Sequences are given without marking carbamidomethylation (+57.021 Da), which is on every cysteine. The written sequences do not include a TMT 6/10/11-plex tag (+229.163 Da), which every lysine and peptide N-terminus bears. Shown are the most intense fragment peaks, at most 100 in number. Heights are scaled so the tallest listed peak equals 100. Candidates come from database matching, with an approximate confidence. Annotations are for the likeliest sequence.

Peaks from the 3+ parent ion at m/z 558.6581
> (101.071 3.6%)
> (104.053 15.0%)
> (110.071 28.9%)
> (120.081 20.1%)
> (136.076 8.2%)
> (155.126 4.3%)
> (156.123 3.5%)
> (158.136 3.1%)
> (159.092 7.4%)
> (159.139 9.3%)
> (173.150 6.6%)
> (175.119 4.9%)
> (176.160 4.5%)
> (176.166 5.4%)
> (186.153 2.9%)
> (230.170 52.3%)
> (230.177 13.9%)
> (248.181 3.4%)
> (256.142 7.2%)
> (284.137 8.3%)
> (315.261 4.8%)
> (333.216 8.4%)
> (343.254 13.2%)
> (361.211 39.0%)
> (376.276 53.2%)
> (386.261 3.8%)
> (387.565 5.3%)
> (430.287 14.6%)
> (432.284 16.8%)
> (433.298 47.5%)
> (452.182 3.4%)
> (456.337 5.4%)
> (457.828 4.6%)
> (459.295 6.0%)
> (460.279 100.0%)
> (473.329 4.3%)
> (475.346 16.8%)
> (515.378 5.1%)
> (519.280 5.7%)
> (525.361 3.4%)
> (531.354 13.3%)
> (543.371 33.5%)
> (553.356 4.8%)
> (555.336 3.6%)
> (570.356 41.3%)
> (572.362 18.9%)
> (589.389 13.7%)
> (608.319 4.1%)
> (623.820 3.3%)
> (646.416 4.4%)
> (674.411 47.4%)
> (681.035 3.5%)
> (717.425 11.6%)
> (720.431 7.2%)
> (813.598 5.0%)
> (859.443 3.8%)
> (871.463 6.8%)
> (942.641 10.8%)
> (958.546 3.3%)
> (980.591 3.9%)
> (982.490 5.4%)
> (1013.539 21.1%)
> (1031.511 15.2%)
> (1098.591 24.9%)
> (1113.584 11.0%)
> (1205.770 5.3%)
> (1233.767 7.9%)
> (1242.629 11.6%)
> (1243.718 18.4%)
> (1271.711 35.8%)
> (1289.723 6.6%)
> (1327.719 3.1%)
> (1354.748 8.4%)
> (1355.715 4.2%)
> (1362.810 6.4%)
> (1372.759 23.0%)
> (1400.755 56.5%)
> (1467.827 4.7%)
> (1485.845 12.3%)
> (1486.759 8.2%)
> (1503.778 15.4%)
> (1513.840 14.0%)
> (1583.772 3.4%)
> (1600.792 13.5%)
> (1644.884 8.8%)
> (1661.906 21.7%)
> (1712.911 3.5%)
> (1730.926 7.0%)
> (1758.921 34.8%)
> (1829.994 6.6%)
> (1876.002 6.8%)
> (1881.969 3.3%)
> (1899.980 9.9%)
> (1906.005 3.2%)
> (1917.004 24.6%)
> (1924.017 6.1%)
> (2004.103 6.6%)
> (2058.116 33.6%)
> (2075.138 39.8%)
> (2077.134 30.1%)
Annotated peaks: y1 at 376.28; y2 at 433.30; y3 at 570.36; y4 at 717.43; b1 at 343.25; b2 at 430.29; b3 at 543.37; b4 at 674.41; b3-H2O at 525.36; a1 at 315.26; a3 at 515.38; a4 at 646.42; imm(M) at 104.05; imm(H) at 110.07; imm(F) at 120.08; imm(W) at 159.09; intact tag at 230.17
Best hit: LSLMPWFHGK
Est. probability: 0.99
Also possible: nothing close
Mods: only the fixed ones
Formula: C75[13C]8H126N16[15N]2O16S
Calculated mass: 1672.9529 Da
Intensity explained: 29%

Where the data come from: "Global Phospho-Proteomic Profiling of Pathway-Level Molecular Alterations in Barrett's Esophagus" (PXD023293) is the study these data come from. The origin of the sample is Homo sapiens. Sample details: material: esophageal biopsy; multiplexed: Barrett's esophagus, paired adjacent normal and non-Barrett's control biopsies. Cleavage enzyme: trypsin. For these measurements the instrument was Q Exactive HF-X. The software merged each recognised isotope cluster into one peak at charge 1.